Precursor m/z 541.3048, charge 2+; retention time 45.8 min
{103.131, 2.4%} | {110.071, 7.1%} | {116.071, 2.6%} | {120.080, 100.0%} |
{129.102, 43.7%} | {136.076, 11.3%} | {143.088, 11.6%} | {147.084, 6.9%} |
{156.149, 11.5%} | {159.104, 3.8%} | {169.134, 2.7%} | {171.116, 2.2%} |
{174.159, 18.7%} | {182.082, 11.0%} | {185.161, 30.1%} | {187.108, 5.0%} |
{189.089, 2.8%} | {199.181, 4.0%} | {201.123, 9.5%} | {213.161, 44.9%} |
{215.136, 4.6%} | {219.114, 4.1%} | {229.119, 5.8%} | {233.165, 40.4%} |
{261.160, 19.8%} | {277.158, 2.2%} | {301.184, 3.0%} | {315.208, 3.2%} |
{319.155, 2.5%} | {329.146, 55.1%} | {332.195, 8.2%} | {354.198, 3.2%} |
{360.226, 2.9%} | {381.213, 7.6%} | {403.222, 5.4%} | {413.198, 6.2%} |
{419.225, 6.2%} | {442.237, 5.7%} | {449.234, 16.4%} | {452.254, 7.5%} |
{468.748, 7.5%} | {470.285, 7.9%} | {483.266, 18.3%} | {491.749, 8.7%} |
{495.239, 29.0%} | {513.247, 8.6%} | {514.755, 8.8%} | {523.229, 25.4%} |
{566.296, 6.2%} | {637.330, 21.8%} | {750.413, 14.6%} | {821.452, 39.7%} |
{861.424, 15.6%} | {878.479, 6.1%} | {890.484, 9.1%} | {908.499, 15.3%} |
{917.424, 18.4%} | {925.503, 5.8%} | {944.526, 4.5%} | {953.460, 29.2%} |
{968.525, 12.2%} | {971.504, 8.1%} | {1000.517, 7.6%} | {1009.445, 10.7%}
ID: IFAIANAFSK 99%
Modified residues: none; Calculated monoisotopic mass: 1080.5968 Da; Intensity explained: 37%; Backbone bonds with an ion: 7 of 9; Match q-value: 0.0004; Stretches of unproven order: F8-K10
Interpreted peaks: 120.08 = immonium F, 129.10 = y1-H2O, 233.17 = a2, 261.16 = b2, 332.20 = b3, 381.21 = y3, 452.25 = y4, 566.30 = y5, 637.33 = y6, 750.41 = y7, 821.45 = y8, 968.53 = y9

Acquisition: Cleaved with trypsin.